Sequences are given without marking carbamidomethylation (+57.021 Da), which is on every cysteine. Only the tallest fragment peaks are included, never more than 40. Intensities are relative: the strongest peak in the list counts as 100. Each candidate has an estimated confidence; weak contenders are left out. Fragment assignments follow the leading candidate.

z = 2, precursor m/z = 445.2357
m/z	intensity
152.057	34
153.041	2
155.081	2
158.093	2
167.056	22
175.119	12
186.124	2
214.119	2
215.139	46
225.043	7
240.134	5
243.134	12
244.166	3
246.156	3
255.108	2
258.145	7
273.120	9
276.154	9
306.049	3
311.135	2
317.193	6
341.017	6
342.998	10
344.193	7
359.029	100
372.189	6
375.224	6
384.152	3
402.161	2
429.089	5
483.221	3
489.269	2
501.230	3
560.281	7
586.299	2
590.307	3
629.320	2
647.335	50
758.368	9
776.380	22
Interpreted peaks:
- a2+, 215.139
- b2+, 243.134
- int GTN-H2O, 255.108
- y2-H2O+, 258.145
- int GTN, 273.120
- y2+, 276.154
- int GTNV, 372.189
- y3+, 375.224
- int EGTN, 402.161
- y4+, 489.269
- y5+, 590.307
- y6-H2O+, 629.320
- y6+, 647.335
- y7-H2O+, 758.368
- y7+, 776.380
Plausible peptides:
#1 LEGTNVEK - 0.99
Modified residues: none | Backbone bonds with an ion: 6 of 7 | Source protein: Succinate--CoA ligase [ADP-forming] subunit beta (sucC, Q5LXC4) | Position in protein: 359-366 | Neutral mass: 888.457 Da | Order not shown by the fragments: E7-K8

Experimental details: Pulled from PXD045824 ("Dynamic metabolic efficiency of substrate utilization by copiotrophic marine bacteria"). Species in the dataset: Alteromonas macleodii and Ruegeria pomeroyi DSS-3. Conditions of this sample: strain: DSS-3; material: cells; medium: glucose + acetate. Digestion: trypsin. Mass spectrometer used: Orbitrap Fusion.